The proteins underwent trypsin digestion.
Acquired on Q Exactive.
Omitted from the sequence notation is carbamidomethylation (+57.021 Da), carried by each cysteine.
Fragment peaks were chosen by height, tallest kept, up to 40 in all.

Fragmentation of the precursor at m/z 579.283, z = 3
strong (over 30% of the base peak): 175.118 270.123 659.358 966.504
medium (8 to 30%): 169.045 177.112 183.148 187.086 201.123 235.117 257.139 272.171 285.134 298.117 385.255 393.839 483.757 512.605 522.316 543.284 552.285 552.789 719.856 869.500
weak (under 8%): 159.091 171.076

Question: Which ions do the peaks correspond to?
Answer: 175.118 is y1+ +R | 272.171 is y2+ +P | 385.255 is y3+ +L | 522.316 is y4+ +H | 966.504 is y8+ | 483.757 is y8++ | 552.285 is y9++ +H | 719.856 is y12++ +STF | 298.117 is b2+ +[Gln->pyro-Glu]-QW | 543.284 is y9-H2O++ | 270.123 is a2+ | 235.117 is int(HP) | 257.139 is int(FH-CO) | 285.134 is int(FH) | 159.091 is Imm-W | 552.789 is y9++ isotope

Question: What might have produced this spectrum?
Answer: [Gln->pyro-Glu]-QWSTFHPEFAHLPR (almost certain)

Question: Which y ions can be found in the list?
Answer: y1, y2, y3, y4, y8, y9 and y12.

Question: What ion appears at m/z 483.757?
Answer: m/z 483.757, ion y8++, the last 8 residues (PEFAHLPR), charge 2+.